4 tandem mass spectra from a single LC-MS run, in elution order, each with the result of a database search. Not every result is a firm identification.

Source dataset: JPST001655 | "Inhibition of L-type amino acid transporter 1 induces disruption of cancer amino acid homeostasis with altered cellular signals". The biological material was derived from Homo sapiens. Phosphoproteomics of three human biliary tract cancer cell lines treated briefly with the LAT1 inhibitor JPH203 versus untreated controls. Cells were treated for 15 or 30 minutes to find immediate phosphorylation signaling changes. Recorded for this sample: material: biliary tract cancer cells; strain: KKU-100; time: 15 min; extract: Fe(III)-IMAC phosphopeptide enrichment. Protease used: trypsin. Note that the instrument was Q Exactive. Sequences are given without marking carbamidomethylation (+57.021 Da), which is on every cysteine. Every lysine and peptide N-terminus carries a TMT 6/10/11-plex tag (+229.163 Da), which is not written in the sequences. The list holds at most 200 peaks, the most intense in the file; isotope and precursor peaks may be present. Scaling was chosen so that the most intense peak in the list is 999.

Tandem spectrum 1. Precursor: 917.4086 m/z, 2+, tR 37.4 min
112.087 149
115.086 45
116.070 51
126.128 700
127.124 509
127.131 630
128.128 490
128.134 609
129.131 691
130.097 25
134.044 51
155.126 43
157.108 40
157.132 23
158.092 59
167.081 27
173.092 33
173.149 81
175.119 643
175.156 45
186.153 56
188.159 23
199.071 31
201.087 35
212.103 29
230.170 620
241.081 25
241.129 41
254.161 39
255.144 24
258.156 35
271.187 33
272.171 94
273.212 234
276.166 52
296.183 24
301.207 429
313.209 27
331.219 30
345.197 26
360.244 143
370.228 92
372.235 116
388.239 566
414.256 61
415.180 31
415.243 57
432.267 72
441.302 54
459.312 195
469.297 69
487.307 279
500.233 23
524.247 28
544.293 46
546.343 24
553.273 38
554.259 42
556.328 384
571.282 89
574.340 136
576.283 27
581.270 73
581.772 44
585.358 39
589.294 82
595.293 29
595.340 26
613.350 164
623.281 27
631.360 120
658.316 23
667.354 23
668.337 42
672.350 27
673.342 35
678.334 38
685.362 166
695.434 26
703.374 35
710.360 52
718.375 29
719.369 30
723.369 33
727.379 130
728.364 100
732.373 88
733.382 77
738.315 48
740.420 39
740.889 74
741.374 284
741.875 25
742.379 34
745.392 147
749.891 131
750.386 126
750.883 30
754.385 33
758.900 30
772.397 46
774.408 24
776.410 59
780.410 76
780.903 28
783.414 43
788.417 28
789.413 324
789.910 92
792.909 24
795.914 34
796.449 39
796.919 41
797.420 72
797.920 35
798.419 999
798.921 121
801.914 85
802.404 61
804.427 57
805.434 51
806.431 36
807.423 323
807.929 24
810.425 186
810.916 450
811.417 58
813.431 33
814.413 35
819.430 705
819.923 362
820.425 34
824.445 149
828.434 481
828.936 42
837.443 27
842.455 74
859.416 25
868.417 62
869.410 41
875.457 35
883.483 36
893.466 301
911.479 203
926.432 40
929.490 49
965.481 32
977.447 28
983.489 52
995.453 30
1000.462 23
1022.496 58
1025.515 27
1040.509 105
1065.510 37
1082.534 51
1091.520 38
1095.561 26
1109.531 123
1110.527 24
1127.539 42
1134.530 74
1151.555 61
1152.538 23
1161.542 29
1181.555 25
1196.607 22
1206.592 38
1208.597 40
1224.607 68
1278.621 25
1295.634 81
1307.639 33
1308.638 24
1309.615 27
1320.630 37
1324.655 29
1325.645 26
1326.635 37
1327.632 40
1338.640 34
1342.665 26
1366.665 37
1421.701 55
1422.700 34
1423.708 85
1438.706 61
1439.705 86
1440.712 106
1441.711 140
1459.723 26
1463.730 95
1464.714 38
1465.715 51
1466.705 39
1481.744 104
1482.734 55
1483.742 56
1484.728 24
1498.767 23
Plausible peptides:
#1 ASVSGPNS(+79.97)PS(+79.97)ETRR, probability 0.90
#2 ASVSGPNS(+79.97)PSET(+79.97)RR, probability 0.05
Interpreted peaks (top candidate): 175.119 (y1) | 331.219 (y2) | 432.267 (y3) | 301.207 (b1) | 388.239 (b2) | 487.307 (b3) | 574.340 (b4) | 631.360 (b5) | 842.455 (b7) | 157.108 (y1-H2O) | 158.092 (y1-NH3) | 313.209 (y2-H2O) | 414.256 (y3-H2O) | 415.243 (y3-NH3) | 727.379 (y6-H3PO4) | 370.228 (b2-H2O) | 469.297 (b3-H2O) | 556.328 (b4-H2O) | 613.350 (b5-H2O) | 824.445 (b7-H2O) | 911.479 (b8-H3PO4) | 273.212 (a1) | 360.244 (a2) | 459.312 (a3) | 546.343 (a4) | 868.417 (p-H3PO4++) | 112.087 (Imm-R-NH3) | 230.170 (intact tag) | 126.128 (tag reporter) | 127.124 (tag reporter) | 127.131 (tag reporter) | 128.128 (tag reporter) | 128.134 (tag reporter) | 129.131 (tag reporter)

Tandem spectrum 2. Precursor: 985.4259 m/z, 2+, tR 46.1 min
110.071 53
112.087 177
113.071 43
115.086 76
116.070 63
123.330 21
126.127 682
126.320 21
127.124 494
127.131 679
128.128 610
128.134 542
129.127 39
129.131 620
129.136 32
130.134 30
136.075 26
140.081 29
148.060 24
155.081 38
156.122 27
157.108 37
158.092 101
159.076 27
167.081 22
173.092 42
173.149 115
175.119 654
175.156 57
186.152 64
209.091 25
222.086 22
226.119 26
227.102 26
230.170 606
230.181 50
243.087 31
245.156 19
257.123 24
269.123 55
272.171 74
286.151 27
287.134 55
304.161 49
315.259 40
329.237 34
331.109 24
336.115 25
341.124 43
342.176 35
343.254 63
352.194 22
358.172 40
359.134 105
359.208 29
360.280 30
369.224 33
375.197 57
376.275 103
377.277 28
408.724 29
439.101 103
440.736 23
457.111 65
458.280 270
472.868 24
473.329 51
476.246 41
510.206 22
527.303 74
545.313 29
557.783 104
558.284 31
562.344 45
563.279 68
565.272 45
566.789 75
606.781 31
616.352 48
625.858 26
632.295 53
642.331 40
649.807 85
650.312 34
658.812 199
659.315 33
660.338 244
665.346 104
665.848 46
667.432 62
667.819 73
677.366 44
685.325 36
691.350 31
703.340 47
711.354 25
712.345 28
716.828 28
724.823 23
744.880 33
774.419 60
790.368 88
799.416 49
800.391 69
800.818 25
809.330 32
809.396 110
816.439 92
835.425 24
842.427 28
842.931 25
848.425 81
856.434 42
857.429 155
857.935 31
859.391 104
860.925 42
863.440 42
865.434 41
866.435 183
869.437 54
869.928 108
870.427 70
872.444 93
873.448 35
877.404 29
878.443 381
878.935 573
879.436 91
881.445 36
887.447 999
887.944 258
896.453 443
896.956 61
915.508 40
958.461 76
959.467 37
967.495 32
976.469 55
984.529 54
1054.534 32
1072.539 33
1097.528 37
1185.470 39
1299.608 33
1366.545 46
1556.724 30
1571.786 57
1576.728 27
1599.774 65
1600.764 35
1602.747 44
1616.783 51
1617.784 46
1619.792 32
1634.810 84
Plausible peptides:
#1 LDSDRVS(+79.97)SAS(+79.97)STAER, probability 0.80
#2 LDSDRVS(+79.97)SASS(+79.97)TAER, probability 0.05
#3 LDSDRVS(+79.97)S(+79.97)ASSTAER, probability 0.05
Interpreted peaks (top candidate): 175.119 (y1) | 304.161 (y2) | 375.197 (y3) | 476.246 (y4) | 563.279 (y5) | 343.254 (b1) | 458.280 (b2) | 545.313 (b3) | 660.338 (b4) | 816.439 (b5) | 915.508 (b6) | 157.108 (y1-H2O) | 158.092 (y1-NH3) | 286.151 (y2-H2O) | 287.134 (y2-NH3) | 358.172 (y3-NH3) | 632.295 (y6-H3PO4) | 703.340 (y7-H3PO4) | 790.368 (y8-H3PO4) | 527.303 (b3-H2O) | 642.331 (b4-H2O) | 799.416 (b5-NH3) | 315.259 (a1) | 510.206 (internal RVS(+79.97)S) | 112.087 (Imm-R-NH3) | 230.170 (intact tag) | 126.127 (tag reporter) | 127.124 (tag reporter) | 127.131 (tag reporter) | 128.128 (tag reporter) | 128.134 (tag reporter) | 129.127 (tag reporter) | 129.131 (tag reporter) | 129.136 (tag reporter) | 130.134 (tag reporter)

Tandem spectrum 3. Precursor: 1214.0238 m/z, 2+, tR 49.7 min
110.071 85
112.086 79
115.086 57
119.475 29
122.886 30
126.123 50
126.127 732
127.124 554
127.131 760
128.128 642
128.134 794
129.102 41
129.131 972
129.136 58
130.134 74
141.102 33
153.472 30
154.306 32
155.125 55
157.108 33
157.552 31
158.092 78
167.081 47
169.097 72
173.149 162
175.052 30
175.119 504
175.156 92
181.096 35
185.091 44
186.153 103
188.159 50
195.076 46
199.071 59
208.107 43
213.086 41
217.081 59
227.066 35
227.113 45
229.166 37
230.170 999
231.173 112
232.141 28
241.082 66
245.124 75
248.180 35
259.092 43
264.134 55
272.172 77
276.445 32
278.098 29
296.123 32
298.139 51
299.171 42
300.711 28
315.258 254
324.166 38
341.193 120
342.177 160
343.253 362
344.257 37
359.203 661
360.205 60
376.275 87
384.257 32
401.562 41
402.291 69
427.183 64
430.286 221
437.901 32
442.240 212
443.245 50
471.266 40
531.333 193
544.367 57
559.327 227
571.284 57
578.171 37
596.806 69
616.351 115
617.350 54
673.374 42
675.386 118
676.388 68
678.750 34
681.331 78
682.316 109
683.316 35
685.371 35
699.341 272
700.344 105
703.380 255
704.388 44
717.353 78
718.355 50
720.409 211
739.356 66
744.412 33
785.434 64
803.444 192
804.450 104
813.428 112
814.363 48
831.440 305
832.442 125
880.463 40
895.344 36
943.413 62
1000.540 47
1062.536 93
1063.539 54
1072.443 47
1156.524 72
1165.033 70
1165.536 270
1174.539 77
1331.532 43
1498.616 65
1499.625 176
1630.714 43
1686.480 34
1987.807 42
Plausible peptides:
#1 LSEGSQPAEEEEDQET(+79.97)PSR, probability 0.99
Interpreted peaks: 175.119 (y1) | 359.203 (y3) | 343.253 (b1) | 430.286 (b2) | 559.327 (b3) | 616.351 (b4) | 703.380 (b5) | 831.440 (b6) | 1630.714 (b13) | 157.108 (y1-H2O) | 158.092 (y1-NH3) | 245.124 (y2-NH3) | 341.193 (y3-H2O) | 342.177 (y3-NH3) | 442.240 (y4-H3PO4) | 571.284 (y5-H3PO4) | 699.341 (y6-H3PO4) | 814.363 (y7-H3PO4) | 943.413 (y8-H3PO4) | 1072.443 (y9-H3PO4) | 1498.616 (y13-H3PO4) | 685.371 (b5-H2O) | 813.428 (b6-H2O) | 315.258 (a1) | 402.291 (a2) | 531.333 (a3) | 675.386 (a5) | 803.444 (a6) | 1165.033 (p-H3PO4++) | 141.102 (internal PA-CO) | 167.081 (internal PS-H2O) | 169.097 (internal PA) | 185.091 (internal PS) | 199.071 (internal SE-H2O) | 217.081 (internal SE) | 241.082 (internal EE-H2O) | 259.092 (internal EE) | 298.139 (internal PAE) | 427.183 (internal PAEE) | 112.086 (Imm-R-NH3) | 230.170 (intact tag) | 126.123 (tag reporter) | 126.127 (tag reporter) | 127.124 (tag reporter) | 127.131 (tag reporter) | 128.128 (tag reporter) | 128.134 (tag reporter) | 129.131 (tag reporter) | 129.136 (tag reporter) | 130.134 (tag reporter) | 231.173 (intact tag M+1) | 344.257 (b1 M+1) | 360.205 (y3 M+1) | 443.245 (y4-H3PO4 M+1) | 617.350 (b4 M+1) | 676.388 (a5 M+1) | 700.344 (y6-H3PO4 M+1) | 704.388 (b5 M+1) | 804.450 (a6 M+1) | 832.442 (b6 M+1)

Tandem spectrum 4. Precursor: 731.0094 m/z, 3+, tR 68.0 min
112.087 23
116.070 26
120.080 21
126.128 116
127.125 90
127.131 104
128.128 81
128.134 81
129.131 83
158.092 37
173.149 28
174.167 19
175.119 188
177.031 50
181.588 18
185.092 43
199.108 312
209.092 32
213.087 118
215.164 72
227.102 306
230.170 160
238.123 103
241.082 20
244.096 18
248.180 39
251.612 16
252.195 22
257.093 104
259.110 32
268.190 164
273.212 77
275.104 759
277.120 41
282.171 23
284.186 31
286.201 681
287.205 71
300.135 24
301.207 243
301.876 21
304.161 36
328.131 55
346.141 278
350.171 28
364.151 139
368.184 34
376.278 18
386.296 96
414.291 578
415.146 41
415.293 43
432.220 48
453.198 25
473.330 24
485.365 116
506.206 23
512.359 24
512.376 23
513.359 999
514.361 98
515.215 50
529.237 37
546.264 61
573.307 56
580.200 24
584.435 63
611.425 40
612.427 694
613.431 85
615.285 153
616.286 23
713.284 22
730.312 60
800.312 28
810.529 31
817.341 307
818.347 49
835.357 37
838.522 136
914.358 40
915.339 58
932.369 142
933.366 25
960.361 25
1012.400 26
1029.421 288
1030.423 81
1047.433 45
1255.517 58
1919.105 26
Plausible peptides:
#1 ALVVPEPEPDSDS(+79.97)NQER, probability 0.98
Interpreted peaks: 175.119 (y1) | 304.161 (y2) | 432.220 (y3) | 546.264 (y4) | 301.207 (b1) | 414.291 (b2) | 513.359 (b3) | 612.427 (b4) | 838.522 (b6) | 158.092 (y1-NH3) | 529.237 (y4-NH3) | 615.285 (y5-H3PO4) | 817.341 (y7-H3PO4) | 932.369 (y8-H3PO4) | 1029.421 (y9-H3PO4) | 515.215 (y9-H3PO4++) | 1255.517 (y11-H3PO4) | 273.212 (a1) | 386.296 (a2) | 485.365 (a3) | 584.435 (a4) | 810.529 (a6) | 185.092 (internal PD-CO) | 199.108 (internal PE-CO) | 209.092 (internal PE-H2O) | 213.087 (internal PD) | 227.102 (internal PE) | 415.146 (internal PDSD) | 453.198 (internal PEPE) | 112.087 (Imm-R-NH3) | 230.170 (intact tag) | 126.128 (tag reporter) | 127.125 (tag reporter) | 127.131 (tag reporter) | 128.128 (tag reporter) | 128.134 (tag reporter) | 129.131 (tag reporter) | 415.293 (b2 M+1) | 514.361 (b3 M+1) | 613.431 (b4 M+1) | 616.286 (y5-H3PO4 M+1) | 818.347 (y7-H3PO4 M+1) | 933.366 (y8-H3PO4 M+1) | 1030.423 (y9-H3PO4 M+1)